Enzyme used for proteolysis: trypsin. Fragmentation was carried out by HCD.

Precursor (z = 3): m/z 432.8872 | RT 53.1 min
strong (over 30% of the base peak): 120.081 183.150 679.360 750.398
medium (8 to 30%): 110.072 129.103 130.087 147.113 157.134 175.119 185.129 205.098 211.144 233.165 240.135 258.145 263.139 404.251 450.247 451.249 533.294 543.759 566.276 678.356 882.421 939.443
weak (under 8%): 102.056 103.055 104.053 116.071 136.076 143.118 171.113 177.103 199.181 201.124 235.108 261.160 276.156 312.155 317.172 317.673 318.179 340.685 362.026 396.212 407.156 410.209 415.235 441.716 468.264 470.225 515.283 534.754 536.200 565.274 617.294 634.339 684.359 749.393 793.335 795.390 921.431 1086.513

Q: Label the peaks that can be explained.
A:
120.081,imm. F
183.150,a(2)+
129.103,y(1)-H2O+
939.443,y(8)+
233.165,int LF-CO
211.144,b(2)+
543.759,y(9)++
147.113,y(1)+
258.145,y(2)-H2O+
404.251,y(3)+
533.294,y(4)+
130.087,y(1)-NH3+
205.098,int FG
882.421,y(7)+
407.156,int FGSD
617.294,b(6)+
470.225,y(8)++
340.685,y(5)++
276.156,y(2)+
261.160,int LF
1086.513,y(9)+
795.390,y(6)+
177.103,int FG-CO
515.283,y(4)-H2O+
102.056,imm. E
921.431,y(8)-H2O+
441.716,y(7)++
415.235,b(4)+
534.754,y(9)-H2O++
318.179,int LFG

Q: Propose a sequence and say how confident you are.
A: PLFGSDFEKEK
Probability: 99%

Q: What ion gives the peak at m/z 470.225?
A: That peak, m/z 470.225, is y(8)++: the last 8 residues (GSDFEKEK), charge 2+.

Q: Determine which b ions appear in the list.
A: b2, b4 and b6.